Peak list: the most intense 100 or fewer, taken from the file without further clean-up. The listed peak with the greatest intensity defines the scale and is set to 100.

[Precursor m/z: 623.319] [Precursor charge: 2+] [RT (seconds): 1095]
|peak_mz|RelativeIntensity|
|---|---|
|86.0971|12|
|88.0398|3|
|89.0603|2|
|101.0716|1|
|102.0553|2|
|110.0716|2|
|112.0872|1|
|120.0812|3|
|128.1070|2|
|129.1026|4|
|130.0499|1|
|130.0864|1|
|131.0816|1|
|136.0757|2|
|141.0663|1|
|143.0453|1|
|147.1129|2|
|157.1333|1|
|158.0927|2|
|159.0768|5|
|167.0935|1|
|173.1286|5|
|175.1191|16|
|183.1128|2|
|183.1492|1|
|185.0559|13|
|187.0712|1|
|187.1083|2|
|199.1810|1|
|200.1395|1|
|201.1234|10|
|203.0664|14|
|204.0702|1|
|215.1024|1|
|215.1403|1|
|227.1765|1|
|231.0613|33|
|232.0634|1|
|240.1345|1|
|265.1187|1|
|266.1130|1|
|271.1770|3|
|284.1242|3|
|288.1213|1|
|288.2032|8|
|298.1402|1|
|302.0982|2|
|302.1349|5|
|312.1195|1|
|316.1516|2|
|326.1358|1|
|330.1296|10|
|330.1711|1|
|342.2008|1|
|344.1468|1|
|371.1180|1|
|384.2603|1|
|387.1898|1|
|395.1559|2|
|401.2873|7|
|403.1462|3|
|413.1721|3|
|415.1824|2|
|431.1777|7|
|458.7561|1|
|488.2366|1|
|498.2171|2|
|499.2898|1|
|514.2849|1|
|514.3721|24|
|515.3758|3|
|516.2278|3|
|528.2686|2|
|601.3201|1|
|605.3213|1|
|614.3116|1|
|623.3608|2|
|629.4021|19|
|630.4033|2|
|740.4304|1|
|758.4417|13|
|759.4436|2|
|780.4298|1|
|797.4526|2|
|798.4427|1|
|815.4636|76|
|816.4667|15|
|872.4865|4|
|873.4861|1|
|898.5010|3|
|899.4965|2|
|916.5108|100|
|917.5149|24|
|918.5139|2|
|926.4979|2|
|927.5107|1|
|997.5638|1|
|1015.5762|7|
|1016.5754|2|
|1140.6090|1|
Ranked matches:
  DDVTGEDLIIR, probability 99%
Bond coverage: 9 of 10
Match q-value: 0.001
Precursor neutral mass: 1244.623 Da
Residues the ladder does not order: none
Fragment assignments:
L/I immonium: 86.0971
a1: 88.0398
E immonium: 102.0553
R-NH3 immonium: 112.0872
internal-TG-CO: 131.0816
internal-TG-H2O: 141.0663
y1-NH3: 158.0927
internal-TG: 159.0768
internal-VT-CO: 173.1286
y1: 175.1191
internal-VT-H2O: 183.1128
internal-GE: 187.0712
internal-DV-CO: 187.1083
internal-LI-CO: 199.1810
internal-VT: 201.1234
a2: 203.0664
a2 isotope: 204.0702
internal-DV: 215.1024
internal-LI: 227.1765
b2: 231.0613
b2 isotope: 232.0634
y2-NH3: 271.1770
internal-TGE: 288.1213
y2: 288.2032
internal-DVT-H2O: 298.1402
internal-GED: 302.0982
a3: 302.1349
b3-H2O: 312.1195
internal-DVT: 316.1516
b3: 330.1296
internal-DLI: 342.2008
y3-NH3: 384.2603
internal-VTGE: 387.1898
y3: 401.2873
internal-TGED: 403.1462
internal-GEDL: 415.1824
b4: 431.1777
y8++: 458.7561
y9-H2O++: 499.2898
y4: 514.3721
y4 isotope: 515.3758
precursor-H2O++: 614.3116
y5: 629.4021
y5 isotope: 630.4033
y6-H2O: 740.4304
y6: 758.4417
y6 isotope: 759.4436
y7-H2O: 797.4526
y7-NH3: 798.4427
y7: 815.4636
y7 isotope: 816.4667
y8-H2O: 898.5010
y8-H2O isotope: 899.4965
y8: 916.5108
y8 isotope: 917.5149
y8 2nd isotope: 918.5139
y9-H2O: 997.5638
y9: 1015.5762
y9 isotope: 1016.5754

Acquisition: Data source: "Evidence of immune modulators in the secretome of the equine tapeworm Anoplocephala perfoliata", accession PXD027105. The sample: organism: Anoplocephala perfoliata; material: excretory-secretory products (culture supernatant of adult worms); medium: supplemented DMEM; time: 5 h in vitro maintenance. Proteins were subjected to digestion with trypsin. The data come from Q Exactive HF.